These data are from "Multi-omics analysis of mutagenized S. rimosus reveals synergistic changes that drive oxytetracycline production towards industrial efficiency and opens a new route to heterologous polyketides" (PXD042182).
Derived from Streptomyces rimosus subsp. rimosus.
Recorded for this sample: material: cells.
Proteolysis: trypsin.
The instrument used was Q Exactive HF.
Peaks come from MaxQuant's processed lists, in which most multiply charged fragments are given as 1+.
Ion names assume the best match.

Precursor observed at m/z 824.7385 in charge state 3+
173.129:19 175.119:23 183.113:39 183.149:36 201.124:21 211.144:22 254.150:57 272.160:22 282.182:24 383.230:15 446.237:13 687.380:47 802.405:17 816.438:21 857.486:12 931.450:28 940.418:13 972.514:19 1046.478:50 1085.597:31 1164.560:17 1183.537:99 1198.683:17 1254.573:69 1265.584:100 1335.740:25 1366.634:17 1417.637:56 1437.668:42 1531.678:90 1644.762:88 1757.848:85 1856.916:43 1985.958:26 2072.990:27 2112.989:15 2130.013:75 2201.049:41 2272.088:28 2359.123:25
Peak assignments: 175.12 y1 | 446.24 y4 | 687.38 y7 | 802.41 y8 | 931.45 y9 | 1046.48 y10 | 1183.54 y11 | 1254.57 y12 | 1417.64 y13 | 1531.68 y14 | 1644.76 y15 | 1757.85 y16 | 1856.92 y17 | 1985.96 y18 | 2072.99 y19 | 2130.01 y20 | 2201.05 y21 | 2272.09 y22 | 2359.12 y23 | 201.12 b2 | 272.16 b3 | 2112.99 y20-NH3 | 183.11 b2-H2O | 254.15 b3-H2O | 173.13 a2
Proposed sequence: LSAAGSEVLLNYAHDEDGALAAER - near certain, 99%
PTMs: none | Elemental formula: C105H166N30O39 | Precursor mass error: +0.3 ppm | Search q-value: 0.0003 | From protein: Enoyl-[acyl-carrier-protein] reductase (NADPH) FabL (fabL1, A0ABY3YTR7) | Residues: 32-55 | Protein's organism: Streptomyces rimosus